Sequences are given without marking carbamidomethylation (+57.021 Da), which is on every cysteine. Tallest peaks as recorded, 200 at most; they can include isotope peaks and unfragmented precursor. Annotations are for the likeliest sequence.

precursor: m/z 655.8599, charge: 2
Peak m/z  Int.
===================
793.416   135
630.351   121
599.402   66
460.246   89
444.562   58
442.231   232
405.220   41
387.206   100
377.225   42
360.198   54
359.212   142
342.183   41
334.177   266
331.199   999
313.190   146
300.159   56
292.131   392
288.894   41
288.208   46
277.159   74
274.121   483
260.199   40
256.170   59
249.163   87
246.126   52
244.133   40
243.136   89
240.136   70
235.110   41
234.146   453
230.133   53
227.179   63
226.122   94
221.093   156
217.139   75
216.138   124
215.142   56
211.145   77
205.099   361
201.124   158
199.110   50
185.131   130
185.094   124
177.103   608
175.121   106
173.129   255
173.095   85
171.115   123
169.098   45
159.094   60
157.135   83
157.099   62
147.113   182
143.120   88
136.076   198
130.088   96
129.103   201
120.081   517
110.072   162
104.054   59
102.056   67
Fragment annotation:
mz,ion
102.056,imm(E)
120.081,imm(F)
129.103,y1-H2O
130.088,y1-NH3
136.076,imm(Y)
143.120,GL-CO internal
147.113,y1
157.099,PS-CO internal
171.115,GL internal
173.129,SL-CO internal
177.103,a2
185.094,PS internal
201.124,SL internal
205.099,b2
215.142,LE-CO internal
216.138,y2-H2O
221.093,YG internal
227.179,LI internal
234.146,y2
235.110,FS internal
243.136,LE internal
249.163,IY-CO internal
274.121,b3-H2O
277.159,IY internal
292.131,b3
300.159,GLE internal
313.190,y3-H2O
331.199,y3
334.177,IYG internal
387.206,b4-H2O
405.220,b4
442.231,y4-H2O
460.246,y4
630.351,y6
793.416,y7
Putative peptide: GFSLIYGLEPSK
Assignment confidence: high
Bond coverage: 9 of 11; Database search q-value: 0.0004; Residues the ladder does not order: G1-F2, G7-L8

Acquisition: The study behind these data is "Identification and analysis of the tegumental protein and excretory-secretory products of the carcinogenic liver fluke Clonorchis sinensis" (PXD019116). Species listed for the study: Rattus norvegicus and Clonorchis sinensis. Experimental condition: time: adult stage. Digest: trypsin. The instrument in this experiment was LTQ Orbitrap Elite.